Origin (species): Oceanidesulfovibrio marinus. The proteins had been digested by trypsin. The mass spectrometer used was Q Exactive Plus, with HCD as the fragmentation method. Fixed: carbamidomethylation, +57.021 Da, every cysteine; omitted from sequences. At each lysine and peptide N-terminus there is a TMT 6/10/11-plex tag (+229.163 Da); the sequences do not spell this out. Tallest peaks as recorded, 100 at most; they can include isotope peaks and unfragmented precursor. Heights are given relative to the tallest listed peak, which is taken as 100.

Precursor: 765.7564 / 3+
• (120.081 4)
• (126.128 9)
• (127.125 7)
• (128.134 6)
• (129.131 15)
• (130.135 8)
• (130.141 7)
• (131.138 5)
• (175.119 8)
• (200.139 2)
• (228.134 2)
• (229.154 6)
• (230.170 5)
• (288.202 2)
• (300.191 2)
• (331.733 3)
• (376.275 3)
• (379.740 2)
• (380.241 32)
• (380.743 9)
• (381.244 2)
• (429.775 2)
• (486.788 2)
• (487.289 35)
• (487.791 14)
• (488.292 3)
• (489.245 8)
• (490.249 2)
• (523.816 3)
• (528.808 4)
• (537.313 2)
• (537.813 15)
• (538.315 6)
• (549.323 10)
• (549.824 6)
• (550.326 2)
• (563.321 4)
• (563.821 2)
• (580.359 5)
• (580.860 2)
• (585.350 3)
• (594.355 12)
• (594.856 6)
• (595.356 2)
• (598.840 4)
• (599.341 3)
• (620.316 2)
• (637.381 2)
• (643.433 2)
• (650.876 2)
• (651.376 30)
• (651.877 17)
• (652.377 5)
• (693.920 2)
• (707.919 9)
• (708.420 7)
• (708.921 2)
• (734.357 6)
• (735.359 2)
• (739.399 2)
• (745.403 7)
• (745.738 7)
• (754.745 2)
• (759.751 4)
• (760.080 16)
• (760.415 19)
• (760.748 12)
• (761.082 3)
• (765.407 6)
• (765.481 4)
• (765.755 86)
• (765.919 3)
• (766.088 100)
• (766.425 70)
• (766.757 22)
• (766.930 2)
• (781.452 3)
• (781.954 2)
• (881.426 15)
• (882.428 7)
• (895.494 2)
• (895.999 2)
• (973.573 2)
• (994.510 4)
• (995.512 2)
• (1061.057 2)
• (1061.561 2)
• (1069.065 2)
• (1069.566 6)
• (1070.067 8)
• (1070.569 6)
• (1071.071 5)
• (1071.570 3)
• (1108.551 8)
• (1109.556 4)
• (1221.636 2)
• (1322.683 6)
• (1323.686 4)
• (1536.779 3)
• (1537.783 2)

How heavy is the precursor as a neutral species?
2294.247 Da, i.e. (m/z − 1.00728) × 3.

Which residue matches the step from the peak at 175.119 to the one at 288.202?
The gap equals 113.083 and corresponds to leucine or isoleucine (L/I), which has a residue mass of 113.084.

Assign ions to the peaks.
* 175.119 = y1
* 288.202 = y2
* 620.316 = y4
* 734.357 = y5
* 881.426 = y6
* 994.510 = y7
* 1108.551 = y8
* 1221.636 = y9
* 1322.683 = y10
* 1536.779 = y12
* 380.241 = b3++
* 429.775 = b4++
* 973.573 = b5
* 487.289 = b5++
* 537.813 = b6++
* 594.355 = b7++
* 651.376 = b8++
* 707.919 = b9++
* 781.452 = b10++
* 895.494 = b12++
* 489.245 = y3-NH3
* 528.808 = b6-H2O++
* 585.350 = b7-H2O++
* 759.751 = precursor-H2O+++
* 760.080 = precursor-NH3+++
* 765.755 = precursor+++
* 200.139 = int. LN-CO
* 228.134 = int. LN
* 120.081 = imm. F
* 230.170 = tag ion
* 126.128 = tag reporter
* 127.125 = tag reporter
* 128.134 = tag reporter
* 129.131 = tag reporter
* 130.135 = tag reporter
* 130.141 = tag reporter
* 131.138 = tag reporter
* 380.743 = b3++ iso1
* 381.244 = b3++ iso2
* 487.791 = b5++ iso1
* 488.292 = b5++ iso2
* 490.249 = y3-NH3 iso1
* 538.315 = b6++ iso1
* 594.856 = b7++ iso1
* 595.356 = b7++ iso2
* 651.877 = b8++ iso1
* 652.377 = b8++ iso2
* 708.420 = b9++ iso1
* 708.921 = b9++ iso2
* 735.359 = y5 iso1
* 760.415 = precursor-NH3+++ iso1
* 760.748 = precursor-NH3+++ iso2
* 761.082 = precursor-NH3+++ iso3
* 766.088 = precursor+++ iso1
* 766.425 = precursor+++ iso2
* 766.757 = precursor+++ iso3
* 781.954 = b10++ iso1
* 882.428 = y6 iso1
* 895.999 = b12++ iso1
* 995.512 = y7 iso1
* 1109.556 = y8 iso1
* 1323.686 = y10 iso1
* 1537.783 = y12 iso1

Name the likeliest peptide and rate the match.
KGDVDTLNIFNNW(diox)IR
Confidence in the match: 0.90

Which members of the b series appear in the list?
b3, b4, b5, b6, b7, b8, b9, b10 and b12.